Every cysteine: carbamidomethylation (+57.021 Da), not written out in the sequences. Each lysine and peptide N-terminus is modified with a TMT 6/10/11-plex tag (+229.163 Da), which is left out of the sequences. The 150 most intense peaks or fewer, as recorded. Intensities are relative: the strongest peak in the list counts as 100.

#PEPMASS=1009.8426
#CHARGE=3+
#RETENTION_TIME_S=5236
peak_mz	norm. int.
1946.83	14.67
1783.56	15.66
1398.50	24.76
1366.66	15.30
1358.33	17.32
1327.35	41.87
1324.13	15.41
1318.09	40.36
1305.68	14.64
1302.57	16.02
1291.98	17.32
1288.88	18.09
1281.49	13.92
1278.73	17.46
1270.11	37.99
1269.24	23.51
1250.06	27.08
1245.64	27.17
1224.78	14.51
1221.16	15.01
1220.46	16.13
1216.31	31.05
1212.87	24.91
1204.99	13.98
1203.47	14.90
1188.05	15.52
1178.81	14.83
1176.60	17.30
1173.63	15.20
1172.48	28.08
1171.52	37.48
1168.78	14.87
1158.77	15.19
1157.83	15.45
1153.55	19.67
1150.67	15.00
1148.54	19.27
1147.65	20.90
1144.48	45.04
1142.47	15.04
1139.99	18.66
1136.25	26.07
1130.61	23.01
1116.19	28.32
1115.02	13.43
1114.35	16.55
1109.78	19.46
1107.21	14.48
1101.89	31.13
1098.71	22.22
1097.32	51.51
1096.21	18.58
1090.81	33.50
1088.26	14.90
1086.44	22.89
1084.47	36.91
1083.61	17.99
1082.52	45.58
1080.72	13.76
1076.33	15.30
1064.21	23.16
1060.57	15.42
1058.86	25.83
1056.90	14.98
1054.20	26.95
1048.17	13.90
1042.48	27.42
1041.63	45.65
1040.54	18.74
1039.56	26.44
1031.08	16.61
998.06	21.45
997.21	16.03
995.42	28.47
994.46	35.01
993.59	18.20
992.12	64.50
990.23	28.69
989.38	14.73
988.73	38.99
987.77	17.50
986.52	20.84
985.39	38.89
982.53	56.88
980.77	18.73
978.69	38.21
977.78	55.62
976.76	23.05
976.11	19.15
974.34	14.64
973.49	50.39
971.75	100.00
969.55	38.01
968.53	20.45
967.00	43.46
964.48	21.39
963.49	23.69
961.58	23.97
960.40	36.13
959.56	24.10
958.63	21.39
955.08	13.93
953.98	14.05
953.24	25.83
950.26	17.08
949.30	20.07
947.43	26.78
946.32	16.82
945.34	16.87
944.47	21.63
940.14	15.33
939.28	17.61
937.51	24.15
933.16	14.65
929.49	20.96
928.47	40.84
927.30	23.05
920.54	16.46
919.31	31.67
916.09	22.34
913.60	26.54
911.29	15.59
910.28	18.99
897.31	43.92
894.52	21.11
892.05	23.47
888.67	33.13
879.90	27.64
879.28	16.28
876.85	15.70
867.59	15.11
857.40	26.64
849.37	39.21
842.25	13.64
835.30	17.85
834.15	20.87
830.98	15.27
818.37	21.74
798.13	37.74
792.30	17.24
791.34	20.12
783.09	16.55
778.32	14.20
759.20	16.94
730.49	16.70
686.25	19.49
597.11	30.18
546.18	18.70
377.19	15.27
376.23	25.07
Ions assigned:
597.11 y5
857.40 y7
985.39 y8
1082.52 y9
1245.64 y10
969.55 y16 2+
998.06 y17 2+
1041.63 y18 2+
1204.99 y21 2+
1278.73 y22 2+
849.37 b5
1366.66 b10
892.05 b14 2+
973.49 b15 2+
1216.31 b19 2+
928.47 b6-H2O
929.49 b6-H2O 13C
986.52 y8 13C
1083.61 y9 13C
First choice: ELFTEPSGYISSLEYPQPYPPDLR, probability 90%
Formula: C138[13C]4H208N29[15N]O43
Theoretical neutral mass: 3026.5116 Da
Error: -1.9 ppm
Bonds covered: 12 of 23
Measured neutral mass: 3026.506 Da
Order not fixed by the main ion series: E1-L2, T4-E5, Y9-I10, S11-E14, P18-Y19, P20-R24

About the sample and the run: The sample derives from Sus scrofa domesticus. Experimental condition: material: lung tissue; tmt mix: control and hydrogen sulfide inhalation lung samples; fraction: fraction 4. Digestion was done with trypsin. MS/MS on Orbitrap Fusion Lumos, fragmentation by CID. Fragment tolerance: 0.5 m/z.